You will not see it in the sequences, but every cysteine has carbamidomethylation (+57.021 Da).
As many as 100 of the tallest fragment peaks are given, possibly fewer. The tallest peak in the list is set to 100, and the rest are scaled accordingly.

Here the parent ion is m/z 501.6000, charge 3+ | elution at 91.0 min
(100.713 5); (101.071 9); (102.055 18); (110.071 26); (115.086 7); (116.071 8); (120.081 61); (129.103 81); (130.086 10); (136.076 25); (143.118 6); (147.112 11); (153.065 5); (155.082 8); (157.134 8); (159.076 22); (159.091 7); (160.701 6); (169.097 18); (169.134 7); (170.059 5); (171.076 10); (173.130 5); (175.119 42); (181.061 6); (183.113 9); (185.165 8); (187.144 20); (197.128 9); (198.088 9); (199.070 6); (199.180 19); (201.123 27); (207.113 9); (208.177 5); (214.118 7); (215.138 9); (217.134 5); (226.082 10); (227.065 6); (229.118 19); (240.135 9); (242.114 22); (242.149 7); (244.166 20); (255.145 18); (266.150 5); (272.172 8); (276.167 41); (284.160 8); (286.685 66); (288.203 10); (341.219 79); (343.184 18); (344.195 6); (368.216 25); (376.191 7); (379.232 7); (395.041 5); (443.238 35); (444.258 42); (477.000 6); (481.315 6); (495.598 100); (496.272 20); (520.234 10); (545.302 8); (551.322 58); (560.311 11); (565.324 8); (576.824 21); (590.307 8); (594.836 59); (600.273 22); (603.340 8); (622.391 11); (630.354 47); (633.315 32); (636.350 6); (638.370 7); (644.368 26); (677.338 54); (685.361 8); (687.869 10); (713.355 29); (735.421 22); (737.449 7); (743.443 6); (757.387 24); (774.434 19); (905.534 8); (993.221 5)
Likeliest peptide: QDASTLISDLQRR
Probability correct: 0.99
Mods: none
Chemical formula: C61H107N21O23
Calculated monoisotopic mass: 1501.7849 Da
Precursor error: -4.5 ppm
Bond coverage: 8 of 12
Species: Homo sapiens
Peaks accounted for: y1 = 175.119 | y4++ = 286.685 | y5++ = 344.195 | y7++ = 444.258 | y9++ = 551.322 | y10++ = 594.836 | y11++ = 630.354 | y12++ = 687.869 | y6-NH3 = 757.387 | b2-H2O = 226.082 | b2-NH3 = 227.065 | a1 = 101.071 | precursor-H2O+++ = 495.598

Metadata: The sample under study is from Homo sapiens. Sample details: material: peripheral blood mononuclear cells; treatment: inflammatory stimulation plus dexamethasone; extract: cytoplasmic proteins. Protease used: trypsin. The fragmentation method was HCD.